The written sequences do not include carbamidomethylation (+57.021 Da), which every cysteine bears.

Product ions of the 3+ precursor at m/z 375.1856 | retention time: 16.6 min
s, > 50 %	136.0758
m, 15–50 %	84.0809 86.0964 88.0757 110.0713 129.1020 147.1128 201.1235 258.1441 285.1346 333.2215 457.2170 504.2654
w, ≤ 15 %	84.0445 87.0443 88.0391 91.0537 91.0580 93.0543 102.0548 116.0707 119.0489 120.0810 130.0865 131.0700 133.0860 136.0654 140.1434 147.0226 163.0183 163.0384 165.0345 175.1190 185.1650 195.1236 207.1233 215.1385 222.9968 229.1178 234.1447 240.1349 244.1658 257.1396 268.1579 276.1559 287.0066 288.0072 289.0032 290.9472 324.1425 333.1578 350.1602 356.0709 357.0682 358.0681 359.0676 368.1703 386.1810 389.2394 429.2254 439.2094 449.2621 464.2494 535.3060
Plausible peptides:
- HFTAYDLEK - 99%
PTMs: none; Formula: C52H74N12O16; Precursor mass error: +0.4 ppm; Explained intensity: 63%; Backbone bonds with an ion: 7 of 8; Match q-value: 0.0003
Identified fragments:
147.1128: y1
276.1559: y2
389.2394: y3
195.1236: y3^2+
504.2654: y4
285.1346: b2
386.1810: b3
457.2170: b4
129.1020: y1-18
130.0865: y1-17
258.1441: y2-18
368.1703: b3-18
439.2094: b4-18
257.1396: a2
429.2254: a4
201.1235: internal-DL-28
229.1178: internal-DL
84.0445: imm(E-18)
84.0809: imm(K-17)
86.0964: imm(L/I)
88.0391: imm(D)
102.0548: imm(E)
110.0713: imm(H)
120.0810: imm(F)
136.0758: imm(Y)

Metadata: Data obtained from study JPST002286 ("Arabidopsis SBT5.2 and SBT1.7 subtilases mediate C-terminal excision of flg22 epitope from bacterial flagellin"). Experimental condition: organism: Arabidopsis thaliana; strain: Columbia; material: native 2D gel piece of submerged culture medium; genotype: wild type; medium: B5 liquid medium with 1% sucrose; extract: in-gel Lys-C/trypsin digest. Protein digestion was performed with trypsin. Instrument and fragmentation method: Q Exactive, HCD.